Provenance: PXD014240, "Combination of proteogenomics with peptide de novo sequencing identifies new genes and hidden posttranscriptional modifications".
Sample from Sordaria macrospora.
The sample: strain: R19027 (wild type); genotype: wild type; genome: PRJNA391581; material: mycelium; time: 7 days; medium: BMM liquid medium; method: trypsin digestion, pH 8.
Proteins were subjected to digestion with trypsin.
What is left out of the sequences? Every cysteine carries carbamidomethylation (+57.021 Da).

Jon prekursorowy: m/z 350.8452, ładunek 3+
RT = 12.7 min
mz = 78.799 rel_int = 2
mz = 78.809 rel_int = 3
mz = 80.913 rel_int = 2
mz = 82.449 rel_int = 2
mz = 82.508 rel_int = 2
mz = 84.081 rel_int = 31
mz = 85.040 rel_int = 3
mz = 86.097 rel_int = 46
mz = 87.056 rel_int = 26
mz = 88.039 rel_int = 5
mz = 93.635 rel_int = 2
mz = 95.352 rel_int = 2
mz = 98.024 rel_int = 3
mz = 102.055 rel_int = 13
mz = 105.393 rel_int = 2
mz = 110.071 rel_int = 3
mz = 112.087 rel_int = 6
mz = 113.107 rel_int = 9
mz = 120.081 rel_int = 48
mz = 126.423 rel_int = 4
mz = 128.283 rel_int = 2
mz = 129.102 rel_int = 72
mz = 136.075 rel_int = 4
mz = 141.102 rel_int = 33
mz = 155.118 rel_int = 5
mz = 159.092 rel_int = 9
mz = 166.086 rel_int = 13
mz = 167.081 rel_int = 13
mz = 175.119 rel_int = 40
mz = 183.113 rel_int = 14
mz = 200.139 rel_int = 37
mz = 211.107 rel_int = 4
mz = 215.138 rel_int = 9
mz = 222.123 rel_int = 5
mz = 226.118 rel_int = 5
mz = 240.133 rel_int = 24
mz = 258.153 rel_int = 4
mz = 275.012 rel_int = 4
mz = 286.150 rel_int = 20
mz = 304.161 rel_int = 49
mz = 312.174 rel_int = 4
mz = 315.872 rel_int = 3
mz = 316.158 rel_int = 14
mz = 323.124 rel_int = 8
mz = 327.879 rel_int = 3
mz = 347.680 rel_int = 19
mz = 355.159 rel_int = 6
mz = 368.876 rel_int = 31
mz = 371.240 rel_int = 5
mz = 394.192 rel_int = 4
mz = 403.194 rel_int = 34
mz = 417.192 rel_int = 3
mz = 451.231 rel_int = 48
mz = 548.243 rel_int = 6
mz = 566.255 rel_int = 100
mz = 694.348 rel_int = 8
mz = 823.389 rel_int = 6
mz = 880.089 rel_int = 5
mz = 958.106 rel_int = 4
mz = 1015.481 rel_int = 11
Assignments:
175.119  y1
304.161  y2
451.231  y3
226.118  y3++
566.255  y4
694.348  y5
347.680  y5++
823.389  y6
286.150  y2-H2O
548.243  y4-H2O
403.194  y6-H2O++
211.107  b2-NH3
87.056  a1
200.139  a2
84.081  Imm-K-NH3
86.097  Imm-L/I
88.039  Imm-D
102.055  Imm-E
112.087  Imm-R-NH3
120.081  Imm-F
Assignment: NLEKDFER
P(correct): 0.99
Modified residues: none
Precursor error: -0.4 ppm
Bonds covered: 6 of 7
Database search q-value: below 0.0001